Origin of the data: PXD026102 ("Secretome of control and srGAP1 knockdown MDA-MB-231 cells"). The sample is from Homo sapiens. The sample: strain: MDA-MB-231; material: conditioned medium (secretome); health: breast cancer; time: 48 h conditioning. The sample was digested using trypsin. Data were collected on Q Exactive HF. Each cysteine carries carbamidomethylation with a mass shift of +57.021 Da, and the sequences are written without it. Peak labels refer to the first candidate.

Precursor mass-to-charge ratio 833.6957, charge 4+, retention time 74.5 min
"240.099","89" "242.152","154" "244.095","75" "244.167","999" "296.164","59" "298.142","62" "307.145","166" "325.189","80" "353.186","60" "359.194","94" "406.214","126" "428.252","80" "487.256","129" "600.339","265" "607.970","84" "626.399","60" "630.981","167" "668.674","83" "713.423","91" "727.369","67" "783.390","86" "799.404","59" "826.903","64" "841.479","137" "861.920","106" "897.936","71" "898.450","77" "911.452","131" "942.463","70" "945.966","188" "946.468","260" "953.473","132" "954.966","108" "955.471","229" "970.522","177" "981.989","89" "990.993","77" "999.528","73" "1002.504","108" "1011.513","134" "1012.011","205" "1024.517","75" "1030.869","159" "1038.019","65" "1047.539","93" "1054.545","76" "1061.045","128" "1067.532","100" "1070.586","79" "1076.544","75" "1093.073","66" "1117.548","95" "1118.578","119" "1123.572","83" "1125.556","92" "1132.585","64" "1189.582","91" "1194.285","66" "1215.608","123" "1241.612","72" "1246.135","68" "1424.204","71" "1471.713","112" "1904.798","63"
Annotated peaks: 244.17 is y2+ +PK, 359.19 is y3+ +D, 487.26 is y4+ +Q, 600.34 is y5+ +L, 713.42 is y6+ +L, 841.48 is y7+ +Q, 970.52 is y8+ +E, 1030.87 is y28+++, 1054.55 is y29+++ +A, 242.15 is b3+ +GLA, 1246.14 is b24++, 1061.05 is y19-NH3++, 1118.58 is y20-NH3++, 1123.57 is b22-NH3++, 298.14 is int APE
Best hit: GLAPEVADRIGDYVQQHGGVSLVEQLLQDPK
How sure: strong
Formula: C146H235N41O48 | Calculated mass: 3330.7208 Da | Matched intensity: 36% | Backbone bonds with an ion: 9 of 30 | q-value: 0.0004 | Source protein: Histidine--tRNA ligase, cytoplasmic (HARS1, P12081) | Position in protein: 258-288 | Protein's organism: Homo sapiens | Order not shown by the fragments: G1-L2, P4-V23, P30-K31